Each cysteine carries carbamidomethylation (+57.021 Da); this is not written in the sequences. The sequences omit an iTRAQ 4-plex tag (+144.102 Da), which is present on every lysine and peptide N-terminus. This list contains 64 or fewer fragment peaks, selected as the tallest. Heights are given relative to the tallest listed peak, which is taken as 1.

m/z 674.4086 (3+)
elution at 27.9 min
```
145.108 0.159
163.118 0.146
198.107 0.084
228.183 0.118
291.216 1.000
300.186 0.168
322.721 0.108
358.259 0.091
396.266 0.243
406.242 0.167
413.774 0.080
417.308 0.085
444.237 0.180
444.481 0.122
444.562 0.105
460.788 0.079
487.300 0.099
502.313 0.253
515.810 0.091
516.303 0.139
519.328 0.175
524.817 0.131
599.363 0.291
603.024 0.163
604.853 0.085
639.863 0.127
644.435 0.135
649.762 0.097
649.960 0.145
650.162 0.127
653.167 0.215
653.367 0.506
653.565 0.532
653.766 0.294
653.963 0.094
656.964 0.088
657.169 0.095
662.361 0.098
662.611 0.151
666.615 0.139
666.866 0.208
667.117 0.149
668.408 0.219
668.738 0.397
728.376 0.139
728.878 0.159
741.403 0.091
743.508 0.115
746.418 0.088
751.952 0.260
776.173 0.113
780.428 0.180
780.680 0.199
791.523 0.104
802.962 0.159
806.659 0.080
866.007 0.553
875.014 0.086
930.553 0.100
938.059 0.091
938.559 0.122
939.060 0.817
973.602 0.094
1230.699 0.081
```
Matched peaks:
y1 291.22
y2 406.24
y3 519.33
y4 791.52
y4^2 396.27
y5^2 460.79
y6^2 524.82
y8^2 639.86
y10^2 746.42
y11^2 802.96
b1 417.31
b3 644.44
b3^2 322.72
b4 743.51
b6 973.60
b6^2 487.30
b8 1230.70
b9^2 751.95
b11^2 866.01
y6-18^2 515.81
y6-17^2 516.30
b5-18^2 413.77
p-18^3 668.41
p-17^3 668.74
Suggested sequence: KLNVTEQEKIDK
Estimated probability: 0.99
Chemical formula: C78[13C]12H157N21[15N]4O26; Matched intensity: 40%; Bonds covered: 10 of 11; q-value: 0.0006; Taxon: Homo sapiens; Neutral mass: 2020.204 Da; Order not fixed by the main ion series: T5-E6

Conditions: This sample is of Homo sapiens origin. Recorded for this sample: strain: HCT116; material: cells; health: colorectal cancer; itraq mix: metastatic clone (116, 117) vs non-metastatic parent clone (114, 115). For digestion, trypsin was used. For these measurements the instrument was LTQ Orbitrap Velos.